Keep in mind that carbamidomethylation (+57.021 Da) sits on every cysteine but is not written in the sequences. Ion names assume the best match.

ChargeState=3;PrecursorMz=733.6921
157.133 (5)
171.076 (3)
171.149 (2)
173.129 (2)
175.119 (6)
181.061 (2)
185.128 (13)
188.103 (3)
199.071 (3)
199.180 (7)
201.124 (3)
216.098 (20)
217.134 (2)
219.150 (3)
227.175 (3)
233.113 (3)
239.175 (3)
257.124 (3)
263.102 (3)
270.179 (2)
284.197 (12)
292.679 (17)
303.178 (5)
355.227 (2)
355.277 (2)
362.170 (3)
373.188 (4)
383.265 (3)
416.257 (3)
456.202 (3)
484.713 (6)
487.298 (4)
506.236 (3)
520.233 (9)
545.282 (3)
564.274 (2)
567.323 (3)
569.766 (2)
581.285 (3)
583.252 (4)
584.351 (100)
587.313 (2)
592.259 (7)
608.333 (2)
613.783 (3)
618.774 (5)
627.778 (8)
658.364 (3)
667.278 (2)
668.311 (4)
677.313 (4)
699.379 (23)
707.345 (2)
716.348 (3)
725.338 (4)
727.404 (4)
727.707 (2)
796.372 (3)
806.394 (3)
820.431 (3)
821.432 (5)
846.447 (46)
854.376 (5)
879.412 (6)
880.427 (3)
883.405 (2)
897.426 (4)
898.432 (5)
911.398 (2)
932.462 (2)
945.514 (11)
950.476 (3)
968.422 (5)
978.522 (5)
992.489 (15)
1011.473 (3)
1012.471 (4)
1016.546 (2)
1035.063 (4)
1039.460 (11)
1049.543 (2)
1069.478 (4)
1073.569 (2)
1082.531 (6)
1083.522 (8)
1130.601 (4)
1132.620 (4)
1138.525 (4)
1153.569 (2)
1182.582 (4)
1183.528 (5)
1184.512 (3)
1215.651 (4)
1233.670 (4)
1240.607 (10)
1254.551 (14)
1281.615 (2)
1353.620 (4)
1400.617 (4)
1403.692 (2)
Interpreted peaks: y5 = 584.351, y7 = 846.447, y6 = 699.379, b2 = 216.098, y5^2 = 292.679, y19^2 = 992.489, b13 = 1254.551, AI internal = 185.128, y8 = 945.514, b13^2 = 627.778, b12^2 = 592.259, y1 = 175.119, AI-28 internal = 157.133, b13-18^2 = 618.774, y2 = 303.178, PFQ internal = 373.188, b14 = 1353.620, y11 = 1130.601, b12-18^2 = 583.252, y4 = 487.298, b14-18^2 = 668.311, b14^2 = 677.313, b10 = 1069.478, b6 = 725.338, b7 = 796.372, VFD internal = 362.170, PFQHA internal = 581.285, b2-17 = 199.071, y3 = 416.257, FD internal = 263.102, y16^2 = 806.394, a2 = 188.103, y5-17 = 567.323, y9 = 1016.546, b8 = 883.405, y10 = 1073.569, y14 = 1403.692
Interpretation: TNPFQHASGEGGAVFDPAIQR
Conf.: 0.99
PTMs: none; Elemental formula: C96H143N29O31; Calculated mass: 2198.0505 Da; Bond coverage: 16 of 20; Protein match: NADH dehydrogenase [ubiquinone] 1 beta subcomplex subunit 4 (PSYICH_LOCUS10066, A0A9P0CWG0); Residues: 36-56; Neutral mass: 2198.054 Da; Order not shown by the fragments: T1-N2, P3-Q5, G9-E10

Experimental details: Sample: Psylliodes chrysocephalus. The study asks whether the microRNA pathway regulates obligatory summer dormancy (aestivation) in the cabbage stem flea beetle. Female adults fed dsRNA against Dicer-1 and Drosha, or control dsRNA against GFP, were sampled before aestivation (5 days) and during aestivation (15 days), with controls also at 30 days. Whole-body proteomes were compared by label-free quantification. Recorded for this sample: material: whole body, adult females (pool of 4). Enzyme used for proteolysis: trypsin. Data were collected with HCD fragmentation on Q Exactive.